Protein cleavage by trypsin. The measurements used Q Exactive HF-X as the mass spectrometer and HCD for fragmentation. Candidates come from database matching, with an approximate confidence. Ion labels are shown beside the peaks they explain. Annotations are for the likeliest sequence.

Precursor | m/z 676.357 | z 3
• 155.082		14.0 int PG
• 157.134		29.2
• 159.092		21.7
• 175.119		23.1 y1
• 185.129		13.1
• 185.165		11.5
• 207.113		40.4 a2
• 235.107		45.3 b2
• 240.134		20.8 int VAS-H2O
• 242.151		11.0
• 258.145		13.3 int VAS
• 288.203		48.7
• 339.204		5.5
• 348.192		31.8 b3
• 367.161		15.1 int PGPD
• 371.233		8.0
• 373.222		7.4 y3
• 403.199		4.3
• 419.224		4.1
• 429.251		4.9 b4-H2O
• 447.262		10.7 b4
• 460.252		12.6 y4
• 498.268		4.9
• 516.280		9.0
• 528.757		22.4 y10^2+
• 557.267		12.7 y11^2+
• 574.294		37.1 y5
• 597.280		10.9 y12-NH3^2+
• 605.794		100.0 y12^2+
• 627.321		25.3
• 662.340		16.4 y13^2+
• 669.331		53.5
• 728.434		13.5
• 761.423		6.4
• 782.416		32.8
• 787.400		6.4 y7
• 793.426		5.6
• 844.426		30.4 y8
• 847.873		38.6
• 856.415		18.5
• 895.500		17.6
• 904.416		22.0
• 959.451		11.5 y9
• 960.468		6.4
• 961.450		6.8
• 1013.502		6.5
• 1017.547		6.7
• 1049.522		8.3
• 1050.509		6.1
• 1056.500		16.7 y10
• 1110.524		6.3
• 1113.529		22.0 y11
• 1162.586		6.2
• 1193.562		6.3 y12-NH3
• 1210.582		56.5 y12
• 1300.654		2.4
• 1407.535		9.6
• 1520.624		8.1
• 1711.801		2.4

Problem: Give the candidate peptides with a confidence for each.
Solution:
1. SFLVASVLPGPDGNVNSPTR: 0.99

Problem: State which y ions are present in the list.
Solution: y1, y3, y4, y5, y7, y8, y9, y10, y11, y12 and y13.